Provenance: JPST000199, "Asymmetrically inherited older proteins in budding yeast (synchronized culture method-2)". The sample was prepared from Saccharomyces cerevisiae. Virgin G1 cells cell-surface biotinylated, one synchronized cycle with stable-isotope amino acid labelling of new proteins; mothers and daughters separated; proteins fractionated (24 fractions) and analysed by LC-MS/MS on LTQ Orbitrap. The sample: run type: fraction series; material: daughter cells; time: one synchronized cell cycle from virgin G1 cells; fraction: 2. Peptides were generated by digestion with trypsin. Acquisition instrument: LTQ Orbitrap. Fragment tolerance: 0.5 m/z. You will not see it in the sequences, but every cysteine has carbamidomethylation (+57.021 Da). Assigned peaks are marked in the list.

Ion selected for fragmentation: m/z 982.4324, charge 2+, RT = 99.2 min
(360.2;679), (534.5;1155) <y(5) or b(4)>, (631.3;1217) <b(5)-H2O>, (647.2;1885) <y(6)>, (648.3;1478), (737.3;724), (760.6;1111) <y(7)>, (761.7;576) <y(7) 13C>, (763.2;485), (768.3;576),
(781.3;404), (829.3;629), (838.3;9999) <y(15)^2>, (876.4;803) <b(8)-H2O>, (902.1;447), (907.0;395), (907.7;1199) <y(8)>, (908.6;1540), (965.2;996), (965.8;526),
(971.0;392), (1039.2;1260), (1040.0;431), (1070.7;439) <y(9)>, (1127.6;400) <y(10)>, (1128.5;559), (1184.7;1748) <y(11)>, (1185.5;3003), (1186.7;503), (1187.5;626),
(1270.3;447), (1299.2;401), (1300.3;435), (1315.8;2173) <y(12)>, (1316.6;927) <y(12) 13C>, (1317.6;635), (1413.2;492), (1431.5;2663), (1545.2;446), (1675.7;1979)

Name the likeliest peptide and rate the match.
ECPFDMGGYFIINGSEK
Match confidence: very high